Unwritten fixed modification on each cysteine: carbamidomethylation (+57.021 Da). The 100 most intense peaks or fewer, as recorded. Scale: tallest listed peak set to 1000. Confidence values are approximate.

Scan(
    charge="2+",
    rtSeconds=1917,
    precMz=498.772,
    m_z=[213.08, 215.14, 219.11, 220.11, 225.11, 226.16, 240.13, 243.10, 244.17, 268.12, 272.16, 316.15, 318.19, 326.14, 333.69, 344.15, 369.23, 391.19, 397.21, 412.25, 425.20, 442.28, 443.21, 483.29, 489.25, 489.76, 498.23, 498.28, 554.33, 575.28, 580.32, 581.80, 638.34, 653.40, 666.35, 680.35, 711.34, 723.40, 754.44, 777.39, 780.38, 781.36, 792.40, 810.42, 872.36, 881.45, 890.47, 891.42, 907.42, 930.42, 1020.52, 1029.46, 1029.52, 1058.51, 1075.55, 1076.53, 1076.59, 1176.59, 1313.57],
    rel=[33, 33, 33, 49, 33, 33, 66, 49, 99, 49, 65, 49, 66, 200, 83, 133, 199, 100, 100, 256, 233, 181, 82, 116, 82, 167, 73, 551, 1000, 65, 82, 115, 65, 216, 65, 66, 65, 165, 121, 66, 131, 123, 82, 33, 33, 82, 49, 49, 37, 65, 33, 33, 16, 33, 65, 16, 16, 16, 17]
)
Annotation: 244.17 y(2) +PK | 412.25 y(4) +PA | 483.29 y(5) +A | 554.33 y(6) +A | 653.40 y(7) +V | 754.44 y(8) +T | 243.10 b(2) +[+42.0106]-AE | 344.15 b(3) +T | 443.21 b(4) +V | 326.14 b(3)-H2O | 425.20 b(4)-H2O | 316.15 a(3) | 489.76 p-H2O++ | 240.13 int AAP
Peptide: [+42.0106]-AETVAAPAPK
Probability correct: 99%
PTMs: acetylation on the N-terminus | Chemical formula: C44H73N11O15 | Calculated mass: 995.5288 Da | Intensity explained: 45% | Backbone bonds with an ion: 6 of 9 | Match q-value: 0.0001 | Order not shown by the fragments: A1-E2, P7-A8, P9-K10

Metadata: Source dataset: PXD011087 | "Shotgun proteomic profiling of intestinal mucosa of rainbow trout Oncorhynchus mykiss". This one is from Oncorhynchus mykiss. Sample details: material: posterior intestinal mucosa; treatment: mock exposure (sterile tryptic soya broth); time: 3 days post exposure; extract: FASP tryptic digest. Cleavage enzyme: trypsin. Mass spectrometer: TripleTOF 5600.